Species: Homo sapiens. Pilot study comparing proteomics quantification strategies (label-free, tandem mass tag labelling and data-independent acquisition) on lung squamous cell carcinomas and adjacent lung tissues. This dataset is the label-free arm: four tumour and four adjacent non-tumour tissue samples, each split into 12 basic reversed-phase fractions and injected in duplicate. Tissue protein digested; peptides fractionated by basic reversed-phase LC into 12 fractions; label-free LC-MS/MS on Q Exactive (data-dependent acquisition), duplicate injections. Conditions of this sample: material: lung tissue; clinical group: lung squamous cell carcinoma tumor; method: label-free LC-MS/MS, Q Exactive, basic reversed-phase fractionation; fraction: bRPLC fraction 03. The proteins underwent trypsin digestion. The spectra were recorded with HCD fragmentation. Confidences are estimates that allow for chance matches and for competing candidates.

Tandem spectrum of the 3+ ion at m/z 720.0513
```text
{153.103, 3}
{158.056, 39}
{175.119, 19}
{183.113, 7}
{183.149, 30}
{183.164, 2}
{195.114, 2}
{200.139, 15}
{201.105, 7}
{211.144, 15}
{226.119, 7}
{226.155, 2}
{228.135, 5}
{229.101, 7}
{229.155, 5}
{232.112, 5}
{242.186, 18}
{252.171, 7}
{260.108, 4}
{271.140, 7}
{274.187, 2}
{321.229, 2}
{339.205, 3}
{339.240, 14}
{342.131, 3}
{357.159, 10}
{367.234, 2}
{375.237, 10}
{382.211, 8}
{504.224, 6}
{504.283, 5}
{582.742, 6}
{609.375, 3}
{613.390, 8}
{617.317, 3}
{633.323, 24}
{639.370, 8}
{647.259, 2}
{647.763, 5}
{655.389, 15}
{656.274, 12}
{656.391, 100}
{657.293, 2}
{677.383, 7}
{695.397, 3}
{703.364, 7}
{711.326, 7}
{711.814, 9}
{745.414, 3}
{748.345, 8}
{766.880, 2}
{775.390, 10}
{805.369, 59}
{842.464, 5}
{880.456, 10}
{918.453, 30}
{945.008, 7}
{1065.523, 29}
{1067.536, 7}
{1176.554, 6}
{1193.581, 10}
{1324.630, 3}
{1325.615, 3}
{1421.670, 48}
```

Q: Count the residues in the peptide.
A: 18 residues long.

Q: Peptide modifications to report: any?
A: Yes, this peptide has carbamylation on the N-terminus.

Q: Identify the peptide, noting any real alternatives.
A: (+43.01)-NLKPIKPMQFLGDEETVR (very strong, 99%)

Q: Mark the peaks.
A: 175.12 = y1, 274.19 = y2, 375.24 = y3, 504.28 = y4, 633.32 = y5, 748.35 = y6, 805.37 = y7, 918.45 = y8, 1065.52 = y9, 1193.58 = y10, 1324.63 = y11, 1421.67 = y12, 775.39 = y13++, 880.46 = y15++, 158.06 = b1, 271.14 = b2, 609.38 = b5, 677.38 = b11++, 1176.55 = y10-NH3, 766.88 = y13-NH3++, 382.21 = b3-NH3, 183.15 = int(PI-CO), 201.11 = int(PM-CO), 211.14 = int(PI), 226.16 = int(KP), 229.10 = int(PM), 232.11 = int(MQ-CO), 242.19 = int(LK), 260.11 = int(MQ), 339.24 = int(LKP), 357.16 = int(PMQ), 504.22 = int(PMQF)

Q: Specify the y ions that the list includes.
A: y1, y2, y3, y4, y5, y6, y7, y8, y9, y10, y11, y12, y13 and y15.

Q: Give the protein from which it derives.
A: Phosphoglycerate mutase 1 (PGAM1, P18669), residues 223 to 240.